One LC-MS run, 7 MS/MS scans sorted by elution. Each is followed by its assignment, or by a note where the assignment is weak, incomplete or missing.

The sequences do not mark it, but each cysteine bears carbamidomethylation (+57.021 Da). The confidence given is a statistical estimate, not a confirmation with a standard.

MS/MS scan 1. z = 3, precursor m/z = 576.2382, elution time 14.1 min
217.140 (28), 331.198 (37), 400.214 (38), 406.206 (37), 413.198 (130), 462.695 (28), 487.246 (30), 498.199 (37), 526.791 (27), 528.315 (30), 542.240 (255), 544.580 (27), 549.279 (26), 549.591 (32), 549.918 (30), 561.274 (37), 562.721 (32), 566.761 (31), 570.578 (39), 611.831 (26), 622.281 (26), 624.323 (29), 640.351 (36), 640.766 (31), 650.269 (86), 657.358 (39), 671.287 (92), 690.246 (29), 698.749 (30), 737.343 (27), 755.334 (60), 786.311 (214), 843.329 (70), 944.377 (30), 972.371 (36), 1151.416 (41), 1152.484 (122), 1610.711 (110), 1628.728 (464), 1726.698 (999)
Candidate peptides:
1) FMEQSRS[+79.9663]PSVS[+79.9663]PSK (40%)
2) FMEQS[+79.9663]RSPSVS[+79.9663]PSK (10%)
3) FMEQSRSPS[+79.9663]VS[+79.9663]PSK (5%)
The fragments leave the site open.
Observed mass: 1725.693 Da
Explained peaks under the best match:
y3	331.20
y4-H3PO4	400.21
y4	498.20
b11-NH3^2	690.25
b11^2	698.75
prec	1726.70

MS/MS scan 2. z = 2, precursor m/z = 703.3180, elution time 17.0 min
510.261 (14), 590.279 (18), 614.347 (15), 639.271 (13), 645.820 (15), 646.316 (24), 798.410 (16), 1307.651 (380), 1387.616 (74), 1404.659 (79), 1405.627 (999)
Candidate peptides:
1) KKDELS[+79.9663]DYAEK (90%)
Calculated monoisotopic mass: 1404.6174 Da; Cleavages seen: 3 of 10; Protein's organism: Homo sapiens; Observed mass: 1404.621 Da
Explained peaks:
y4	510.26
y10-H3PO4^2	590.28
b5	614.35
y10^2	639.27
b7-H3PO4	798.41
prec	1405.63

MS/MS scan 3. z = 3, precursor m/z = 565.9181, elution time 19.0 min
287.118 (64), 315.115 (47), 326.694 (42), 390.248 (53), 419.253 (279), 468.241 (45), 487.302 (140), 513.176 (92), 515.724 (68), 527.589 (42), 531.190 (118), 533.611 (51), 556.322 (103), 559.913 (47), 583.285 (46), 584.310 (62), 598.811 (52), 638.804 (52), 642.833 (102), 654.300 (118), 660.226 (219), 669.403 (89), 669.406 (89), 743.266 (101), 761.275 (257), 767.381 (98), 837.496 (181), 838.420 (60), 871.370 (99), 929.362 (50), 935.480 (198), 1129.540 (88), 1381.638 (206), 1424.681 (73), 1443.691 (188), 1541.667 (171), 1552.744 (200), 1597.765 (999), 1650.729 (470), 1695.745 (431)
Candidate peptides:
1) TGY[+79.9663]GVEELIS[+79.9663]ALQR (45%)
2) T[+79.9663]GYGVEELIS[+79.9663]ALQR (15%)
The fragments leave the site open.
Observed mass: 1694.732 Da
Explained peaks under the best match:
y4	487.30
y5-H3PO4	556.32
prec-H2O^3	559.91
y5	654.30
y6-H3PO4	669.40
y6	767.38
b8	929.36
prec	1695.75

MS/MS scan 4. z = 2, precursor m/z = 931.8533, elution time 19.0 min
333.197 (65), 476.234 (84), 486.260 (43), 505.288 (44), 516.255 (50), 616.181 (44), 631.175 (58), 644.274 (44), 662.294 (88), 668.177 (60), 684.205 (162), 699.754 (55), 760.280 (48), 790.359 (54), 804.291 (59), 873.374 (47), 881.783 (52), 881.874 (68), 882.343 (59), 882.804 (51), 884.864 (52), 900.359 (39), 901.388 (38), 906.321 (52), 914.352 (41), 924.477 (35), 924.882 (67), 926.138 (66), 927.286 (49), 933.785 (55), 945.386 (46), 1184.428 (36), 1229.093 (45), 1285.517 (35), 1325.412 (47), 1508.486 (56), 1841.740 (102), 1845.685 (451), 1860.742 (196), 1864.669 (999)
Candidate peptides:
1) QQSNY[+79.9663]QDEQGEDWR (85%)
Calculated monoisotopic mass: 1861.6905 Da; Cleavages seen: 4 of 13; Protein's organism: Homo sapiens; Observed mass: 1861.692 Da
Explained peaks:
y3	476.23
y5-H2O	644.27
y5	662.29
b5-NH3	684.21
y11^2	760.28
y6	790.36
y7-H2O	901.39
b7-NH3	927.29

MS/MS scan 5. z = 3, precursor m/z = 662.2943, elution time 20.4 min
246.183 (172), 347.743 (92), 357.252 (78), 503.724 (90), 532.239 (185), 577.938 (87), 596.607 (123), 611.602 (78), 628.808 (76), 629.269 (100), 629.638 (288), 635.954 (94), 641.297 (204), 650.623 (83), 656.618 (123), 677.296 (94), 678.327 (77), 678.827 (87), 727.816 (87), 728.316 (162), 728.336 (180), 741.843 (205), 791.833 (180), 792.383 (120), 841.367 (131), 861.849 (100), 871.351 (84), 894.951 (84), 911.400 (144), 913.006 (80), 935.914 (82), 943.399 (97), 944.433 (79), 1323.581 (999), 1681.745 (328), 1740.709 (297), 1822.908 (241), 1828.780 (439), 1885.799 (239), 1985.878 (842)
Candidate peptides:
1) VGM[+15.9949]VETNS[+79.9663]QDRPVDDVK (65%)
2) VGM[+15.9949]VET[+79.9663]NSQDRPVDDVK (25%)
The fragments leave the site open.
Protein's organism: Homo sapiens; Observed mass: 1983.861 Da
Explained peaks under the best match:
y2	246.18
b5	532.24
y16^3	629.27
prec-H3PO4^3	629.64
prec-NH3^3	656.62
y12-H3PO4^2	678.33
y12-H3PO4^2 13C	678.83
y13^2	791.83
y14-H3PO4^2	792.38
y14^2	841.37
b15-NH3^2	861.85
y16-CH4SO^2	911.40
y16^2	943.40
b9-H3PO4	944.43
y14	1681.75
y15	1828.78
y16	1885.80

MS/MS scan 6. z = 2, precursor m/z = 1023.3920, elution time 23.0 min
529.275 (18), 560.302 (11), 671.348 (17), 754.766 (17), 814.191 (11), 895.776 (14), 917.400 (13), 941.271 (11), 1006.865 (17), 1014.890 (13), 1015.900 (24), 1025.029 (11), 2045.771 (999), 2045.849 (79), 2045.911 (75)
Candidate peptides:
1) LQTEAQEDDWY[+79.9663]DCHR (55%)
2) LQT[+79.9663]EAQEDDWYDCHR (5%)
The fragments leave the site open.
Observed mass: 2044.769 Da
Explained peaks under the best match:
b6	671.35
prec-NH3^2	1014.89
prec	2045.77

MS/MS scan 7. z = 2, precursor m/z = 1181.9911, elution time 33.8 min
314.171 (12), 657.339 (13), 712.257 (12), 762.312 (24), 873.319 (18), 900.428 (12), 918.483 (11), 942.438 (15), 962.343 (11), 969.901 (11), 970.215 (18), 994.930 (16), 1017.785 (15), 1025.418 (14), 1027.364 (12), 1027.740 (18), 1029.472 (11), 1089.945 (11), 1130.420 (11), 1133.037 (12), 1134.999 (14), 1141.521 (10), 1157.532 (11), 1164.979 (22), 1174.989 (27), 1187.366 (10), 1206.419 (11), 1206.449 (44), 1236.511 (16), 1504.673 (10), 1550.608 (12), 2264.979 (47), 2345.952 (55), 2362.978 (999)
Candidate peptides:
1) IAELEEEQSQGSTTNS[+79.9663]DWMK (65%)
2) IAELEEEQSQGS[+79.9663]TTNSDWMK (10%)
3) IAELEEEQSQGSTT[+79.9663]NSDWMK (5%)
4) IAELEEEQSQGST[+79.9663]TNSDWMK (5%)
The fragments leave the site open.
Protein's organism: Homo sapiens; Observed mass: 2361.968 Da
Explained peaks under the best match:
b3	314.17
b8	942.44
y17^2	1025.42
b9	1029.47
b10	1157.53
y10	1206.45
prec	2362.98

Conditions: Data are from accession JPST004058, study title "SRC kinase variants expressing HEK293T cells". organism=Homo sapiens. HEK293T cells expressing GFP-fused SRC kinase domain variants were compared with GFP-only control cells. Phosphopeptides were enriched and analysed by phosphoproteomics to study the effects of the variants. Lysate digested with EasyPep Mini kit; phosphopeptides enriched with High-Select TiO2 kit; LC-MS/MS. Recorded for this sample: strain: HEK293T; material: cell lysate; extract: TiO2 phosphopeptide enrichment. Proteins were subjected to digestion with trypsin.